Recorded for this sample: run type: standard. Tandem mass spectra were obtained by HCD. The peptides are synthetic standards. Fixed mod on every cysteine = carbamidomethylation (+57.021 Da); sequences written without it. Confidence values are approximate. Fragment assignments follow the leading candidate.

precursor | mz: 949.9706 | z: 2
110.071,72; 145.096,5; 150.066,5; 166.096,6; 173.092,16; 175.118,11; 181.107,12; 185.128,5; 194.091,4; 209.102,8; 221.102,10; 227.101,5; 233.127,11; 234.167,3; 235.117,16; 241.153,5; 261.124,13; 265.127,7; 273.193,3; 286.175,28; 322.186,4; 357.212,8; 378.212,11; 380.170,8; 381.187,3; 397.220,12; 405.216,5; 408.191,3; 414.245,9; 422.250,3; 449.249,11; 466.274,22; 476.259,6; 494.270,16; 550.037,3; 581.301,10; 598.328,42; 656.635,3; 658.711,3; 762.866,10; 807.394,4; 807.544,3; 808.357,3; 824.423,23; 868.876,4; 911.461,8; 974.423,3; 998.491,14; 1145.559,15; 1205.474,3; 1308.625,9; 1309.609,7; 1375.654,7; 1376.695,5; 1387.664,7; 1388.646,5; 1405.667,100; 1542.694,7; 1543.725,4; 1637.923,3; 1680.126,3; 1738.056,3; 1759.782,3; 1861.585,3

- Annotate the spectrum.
  - y_1 +R, 175.118
- y_4 +PAA, 414.245
- y_6 +PS, 598.328
- y_8 +PE, 824.423
- y_9 +S, 911.461
- y_10 +S, 998.491
- y_11 +F, 1145.559
- y_12 +Y, 1308.625
- y_13 +P, 1405.667
- y_15^2 +AH, 807.394
- b_2 +TA, 173.092
- b_3 +L, 286.175
- b_4 +A, 357.212
- b_5 +H, 494.270
- y_4-17, 397.220
- y_6-17, 581.301
- y_13-18, 1387.664
- y_13-17, 1388.646
- y_14-18^2, 762.866
- b_5-18, 476.259
- a_2, 145.096
- a_5, 466.274
- internal-AH-28, 181.107
- internal-AL, 185.128
- internal-AH, 209.102
- internal-PE, 227.101
- internal-PY-28, 233.127
- internal-HP, 235.117
- internal-PY, 261.124
- internal-LAH, 322.186
- internal-PYF, 408.191
- immonium H, 110.071

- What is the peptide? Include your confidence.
  TALAHPYFSSPEPSPAAR
Conf.: confident
Not ruled out: none in contention

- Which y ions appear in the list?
  y1, y4, y6, y8, y9, y10, y11, y12, y13 and y15.